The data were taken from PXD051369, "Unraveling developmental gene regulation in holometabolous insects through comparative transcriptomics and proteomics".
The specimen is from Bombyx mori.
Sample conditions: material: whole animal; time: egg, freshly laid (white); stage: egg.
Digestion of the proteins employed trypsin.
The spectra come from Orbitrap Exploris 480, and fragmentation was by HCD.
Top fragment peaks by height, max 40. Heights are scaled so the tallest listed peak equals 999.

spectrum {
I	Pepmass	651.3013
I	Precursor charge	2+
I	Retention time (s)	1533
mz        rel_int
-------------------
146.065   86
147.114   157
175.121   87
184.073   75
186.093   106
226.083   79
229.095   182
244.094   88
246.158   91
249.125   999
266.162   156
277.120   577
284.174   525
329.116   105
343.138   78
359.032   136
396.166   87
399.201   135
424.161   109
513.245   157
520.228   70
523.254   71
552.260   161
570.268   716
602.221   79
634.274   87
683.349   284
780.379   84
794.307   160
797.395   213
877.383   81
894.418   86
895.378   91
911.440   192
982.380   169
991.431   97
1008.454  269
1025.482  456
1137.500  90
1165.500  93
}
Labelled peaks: 147.114 y1 +K; 284.174 y2 +H; 399.201 y3 +D; 513.245 y4 +N; 570.268 y5 +G; 683.349 y6 +L; 797.395 y7 +N; 911.440 y8 +N; 1025.482 y9 +N; 277.120 b2 +FE; 266.162 y2-H2O; 552.260 y5-H2O; 894.418 y8-NH3; 1008.454 y9-NH3; 1137.500 y10-NH3; 602.221 b5-NH3; 249.125 a2; 226.083 int(EN-H2O); 229.095 int(NN); 244.094 int(EN); 343.138 int(NNN); 424.161 int(GNDH)
Peptide: FENNNLGNDHK, probability 99%
PTMs: none; Elemental formula: C54H80N18O20; Share of listed intensity explained: 77%; Bonds covered: 9 of 10; Neutral mass: 1300.588 Da; Order taken from the database: F1-E2